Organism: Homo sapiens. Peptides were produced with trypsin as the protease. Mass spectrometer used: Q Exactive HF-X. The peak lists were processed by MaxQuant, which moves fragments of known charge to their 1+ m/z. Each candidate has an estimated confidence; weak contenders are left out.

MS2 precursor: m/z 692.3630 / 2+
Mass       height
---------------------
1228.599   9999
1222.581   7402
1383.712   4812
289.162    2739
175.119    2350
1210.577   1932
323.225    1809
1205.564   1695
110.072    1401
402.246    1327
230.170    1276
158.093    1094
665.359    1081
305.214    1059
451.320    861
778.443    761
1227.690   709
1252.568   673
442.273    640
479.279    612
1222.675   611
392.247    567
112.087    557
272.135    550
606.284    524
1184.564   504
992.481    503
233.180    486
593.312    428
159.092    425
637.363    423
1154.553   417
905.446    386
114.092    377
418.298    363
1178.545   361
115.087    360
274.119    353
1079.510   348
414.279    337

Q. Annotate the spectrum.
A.
mz,ion
1383.71,precursor
289.16,y3
175.12,y1
158.09,y1-NH3
665.36,b3
305.21,intact tag
778.44,b4
479.28,b2
392.25,b1
112.09,imm(R-NH3)
272.14,y3-NH3
606.28,y6
992.48,y9
159.09,imm(W)
637.36,a3
905.45,y8

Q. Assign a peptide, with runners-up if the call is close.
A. (+304.21)-SSWLSTEGGR 99%

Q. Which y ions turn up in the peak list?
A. y1, y3, y6, y8 and y9.

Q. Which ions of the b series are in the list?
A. b1, b2, b3 and b4.

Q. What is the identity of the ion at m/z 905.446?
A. m/z 905.446 is due to y8, that is, the last 8 residues (WLSTEGGR), charge 1+.

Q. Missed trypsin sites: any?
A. None.